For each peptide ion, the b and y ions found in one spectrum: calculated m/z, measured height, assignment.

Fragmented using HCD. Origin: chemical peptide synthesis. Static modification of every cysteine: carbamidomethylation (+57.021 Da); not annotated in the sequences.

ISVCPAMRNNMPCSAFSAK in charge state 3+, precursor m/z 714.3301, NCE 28
147.113	7	y1
201.123	16	b2
218.150	3	y2
305.182	5	y3
434.205	8	y8 2+
452.250	2	y4
460.222	6	b4
523.287	2	y5
572.273	2	b10 2+
610.320	3	y6
686.320	2	b12 2+
757.339	3	y13 2+
792.858	2	y14 2+
841.384	100	y15 2+
867.403	26	y8
921.399	42	y16 2+
970.934	25	y17 2+
1014.450	33	y18 2+

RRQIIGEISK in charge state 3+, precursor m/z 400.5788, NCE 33
147.113	14	y1
157.108	1	b2 2+
221.138	2	b3 2+
234.145	10	y2
277.680	2	b4 2+
313.210	1	b2
334.222	2	b5 2+
347.229	3	y3
362.732	8	b6 2+
427.254	100	b7 2+
483.796	11	b8 2+
527.312	7	b9 2+
533.293	3	y5
646.377	1	y6
724.458	2	b6
853.500	6	b7

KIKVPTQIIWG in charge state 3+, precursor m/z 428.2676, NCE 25
242.186	3	b2
262.119	38	y2
370.281	1	b3
375.203	1	y3
398.258	17	b7 2+
454.800	100	b8 2+
469.350	18	b4
511.342	62	b9 2+
604.382	7	b10 2+
795.509	5	b7
908.593	19	b8
1021.677	5	b9

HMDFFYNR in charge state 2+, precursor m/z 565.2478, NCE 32
175.119	22	y1
269.107	62	b2
289.162	5	y2
384.134	16	b3
452.225	14	y3
531.202	6	b4
599.294	18	y4
678.270	8	b5
746.362	88	y5
841.334	3	b6
861.389	93	y6
955.377	2	b7
992.429	100	y7

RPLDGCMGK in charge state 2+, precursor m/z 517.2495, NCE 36
147.113	85	y1
204.134	75	y2
254.161	27	b2
335.175	18	y3
367.245	26	b3
482.272	100	b4
539.294	23	b5
552.227	35	y5
699.324	56	b6
887.386	36	b8

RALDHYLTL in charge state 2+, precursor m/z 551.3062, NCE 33
132.102	4	y1
233.150	21	y2
297.161	64	b5 2+
341.230	2	b3
346.234	2	y3
378.693	88	b6 2+
435.235	27	b7 2+
456.257	31	b4
485.759	9	b8 2+
593.315	100	b5
756.379	26	b6
869.463	11	b7
970.510	1	b8

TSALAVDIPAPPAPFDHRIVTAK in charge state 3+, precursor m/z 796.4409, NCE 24
147.113	4	y1
189.087	2	b2
260.124	18	b3
373.208	6	b4
444.245	13	b5
543.314	18	b6
658.341	16	b7
724.904	50	y13 2+
760.423	4	y14 2+
771.425	8	b8
808.949	100	y15 2+
824.510	7	y7
865.491	17	y16 2+
923.005	40	y17 2+
972.539	22	y18 2+
1008.057	51	y19 2+

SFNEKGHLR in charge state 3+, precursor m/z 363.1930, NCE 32
175.119	52	y1
213.135	8	y3 2+
235.108	8	b2
241.645	6	y4 2+
288.203	28	y2
305.693	21	y5 2+
349.151	1	b3
370.214	9	y6 2+
425.262	24	y3
427.236	17	y7 2+
457.230	2	b8 2+
482.283	100	y4
500.770	5	y8 2+
610.378	44	y5
739.421	14	y6

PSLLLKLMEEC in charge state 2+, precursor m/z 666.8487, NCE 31
179.048	100	y1
185.092	50	b2
298.176	59	b3
308.091	19	y2
383.265	24	b7 2+
411.260	41	b4
437.134	7	y3
448.786	1	b8 2+
513.307	2	b9 2+
524.344	23	b5
568.174	10	y4
577.828	5	b10 2+
652.439	10	b6
681.258	10	y5
765.523	18	b7
809.353	37	y6
896.564	12	b8
922.437	48	y7
1025.606	16	b9
1035.521	33	y8
1148.605	21	y9
1154.649	16	b10
1235.637	21	y10

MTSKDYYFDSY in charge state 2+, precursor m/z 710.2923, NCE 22
182.081	60	y1
233.095	27	b2
269.113	100	y2
320.127	4	b3
384.140	21	y3
445.192	2	b7 2+
448.222	3	b4
518.726	4	b8 2+
531.209	13	y4
563.249	7	b5
576.239	36	b9 2+
594.248	1	y9 2+
619.755	31	b10 2+
644.772	1	y10 2+
694.272	6	y5
726.313	15	b6
857.335	1	y6
889.376	28	b7
972.362	1	y7
1036.444	24	b8
1100.457	2	y8
1151.471	36	b9
1187.489	15	y9
1238.503	13	b10
1288.537	8	y10